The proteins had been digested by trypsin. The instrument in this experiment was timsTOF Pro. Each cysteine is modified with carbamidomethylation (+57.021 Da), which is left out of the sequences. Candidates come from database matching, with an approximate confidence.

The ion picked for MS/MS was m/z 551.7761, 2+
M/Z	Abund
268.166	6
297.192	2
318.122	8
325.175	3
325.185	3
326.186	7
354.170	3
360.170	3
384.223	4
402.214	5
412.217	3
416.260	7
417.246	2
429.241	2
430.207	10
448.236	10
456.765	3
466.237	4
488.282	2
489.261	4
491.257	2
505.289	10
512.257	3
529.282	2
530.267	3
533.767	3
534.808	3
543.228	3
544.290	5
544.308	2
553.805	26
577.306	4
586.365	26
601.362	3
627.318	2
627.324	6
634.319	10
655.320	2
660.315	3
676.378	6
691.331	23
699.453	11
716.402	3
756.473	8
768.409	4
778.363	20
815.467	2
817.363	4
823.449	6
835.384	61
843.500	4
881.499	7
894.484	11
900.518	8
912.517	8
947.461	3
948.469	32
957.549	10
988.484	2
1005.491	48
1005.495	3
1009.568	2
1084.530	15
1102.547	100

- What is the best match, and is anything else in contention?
  PGLGSGWLCR
How sure: very strong

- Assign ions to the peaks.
  y3 448.236, y4 634.319, y5 691.331, y6 778.363, y7 835.384, y8 948.469, y9 1005.495, b3 268.166, b4 325.185, b5 412.217, b7 655.320, b8 768.409, y2-NH3 318.122, y7-H2O 817.363, y9-NH3 988.484, a4 297.192, a5 384.223, a7 627.324, parent 1102.547

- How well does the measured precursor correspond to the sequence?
  That is an error of -1.2 ppm, since the calculated m/z is 551.7768.

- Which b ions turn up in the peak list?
  b3, b4, b5, b7 and b8.

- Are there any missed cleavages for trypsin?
  Missed cleavages: none.

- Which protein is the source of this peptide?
  NADPH--hemoprotein reductase (CCNA_03159, A0A0H3CBK6), residues 335 to 344.